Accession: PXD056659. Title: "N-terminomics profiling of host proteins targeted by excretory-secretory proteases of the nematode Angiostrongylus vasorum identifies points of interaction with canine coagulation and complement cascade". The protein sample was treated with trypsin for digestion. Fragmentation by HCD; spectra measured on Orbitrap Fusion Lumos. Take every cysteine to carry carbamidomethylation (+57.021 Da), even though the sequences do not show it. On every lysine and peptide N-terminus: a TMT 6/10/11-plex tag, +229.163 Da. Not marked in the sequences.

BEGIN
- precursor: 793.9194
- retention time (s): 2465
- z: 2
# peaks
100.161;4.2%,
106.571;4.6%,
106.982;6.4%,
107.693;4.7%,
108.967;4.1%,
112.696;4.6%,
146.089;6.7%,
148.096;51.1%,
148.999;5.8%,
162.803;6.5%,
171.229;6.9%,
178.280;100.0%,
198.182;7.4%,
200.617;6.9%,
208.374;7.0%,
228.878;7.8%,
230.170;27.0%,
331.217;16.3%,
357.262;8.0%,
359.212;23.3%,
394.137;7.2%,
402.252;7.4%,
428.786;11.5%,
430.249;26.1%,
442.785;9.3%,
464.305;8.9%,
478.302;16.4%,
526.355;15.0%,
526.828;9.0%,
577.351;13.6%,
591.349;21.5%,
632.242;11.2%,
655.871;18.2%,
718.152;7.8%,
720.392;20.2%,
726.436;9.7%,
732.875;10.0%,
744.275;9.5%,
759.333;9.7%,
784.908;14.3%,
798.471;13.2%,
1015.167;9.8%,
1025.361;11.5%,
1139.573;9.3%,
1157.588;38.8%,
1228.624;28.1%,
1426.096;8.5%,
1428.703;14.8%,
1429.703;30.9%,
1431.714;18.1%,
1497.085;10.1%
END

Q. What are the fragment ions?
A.
m/z 230.17: tag ion
m/z 331.22: a1
m/z 359.21: b1
m/z 402.25: a2
m/z 430.25: b2
m/z 478.30: b5++
m/z 526.36: int(APK)
m/z 526.83: b6++
m/z 591.35: b7++
m/z 632.24: y5
m/z 655.87: b8++
m/z 720.39: b9++
m/z 784.91: prec-H2O++
m/z 1139.57: y8-H2O
m/z 1157.59: y8
m/z 1228.62: y9

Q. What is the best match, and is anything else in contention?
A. EAPKAPEEEE - firm, 99%

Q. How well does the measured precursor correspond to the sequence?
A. Theoretical m/z 793.9193; mass error +0.1 ppm.

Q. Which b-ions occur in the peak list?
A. b1, b2, b5, b6, b7, b8 and b9.

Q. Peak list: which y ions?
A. y5, y8 and y9.

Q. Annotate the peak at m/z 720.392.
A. m/z: 720.392 | Ion: b9++ | Description: the first 9 residues (EAPKAPEEE), charge 2+